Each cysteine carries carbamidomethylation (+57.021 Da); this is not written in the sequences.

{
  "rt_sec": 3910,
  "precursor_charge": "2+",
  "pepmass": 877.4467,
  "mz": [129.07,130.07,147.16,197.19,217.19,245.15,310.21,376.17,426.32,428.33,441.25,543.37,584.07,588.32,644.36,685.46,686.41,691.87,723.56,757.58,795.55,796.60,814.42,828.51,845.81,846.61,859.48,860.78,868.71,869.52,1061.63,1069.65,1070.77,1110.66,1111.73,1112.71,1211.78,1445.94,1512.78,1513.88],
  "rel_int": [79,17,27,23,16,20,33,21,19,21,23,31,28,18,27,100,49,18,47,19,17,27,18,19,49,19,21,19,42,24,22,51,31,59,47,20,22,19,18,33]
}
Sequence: KLADDTPSLQPFMYK
Match probability: 0.99
Other possibilities: none close
Modified residues: none
Molecular formula: C80H124N18O24S
Share of listed intensity explained: 55%
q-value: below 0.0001
Observed mass: 1752.879 Da
Labelled peaks: y(1)+ +K = 147.16 | y(2)+ +Y = 310.21 | y(3)+ +M = 441.25 | y(4)+ +F = 588.32 | y(5)+ +P = 685.46 | y(9)+ = 1110.66 | y(10)+ +T = 1211.78 | y(13)+ +ADD = 1512.78 | b(4)+ = 428.33 | b(5)+ +D = 543.37 | b(6)+ +T = 644.36 | b(8)+ +PS = 828.51 | b(10)+ +LQ = 1069.65 | b(11)++ +P = 584.07 | y(6)-H2O+ or b(14)-H2O++ = 795.55 | precursor-H2O++ = 868.71 | y(5)+ 13C = 686.41 | b(10)+ 13C = 1070.77 | y(9)+ 13C = 1111.73

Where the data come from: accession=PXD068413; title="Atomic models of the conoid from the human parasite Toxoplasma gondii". Sample organism: Toxoplasma gondii. The enzyme used for digestion was trypsin. Instrument of acquisition: Orbitrap Eclipse. Fragment masses are of low resolution, good to about 0.5 m/z.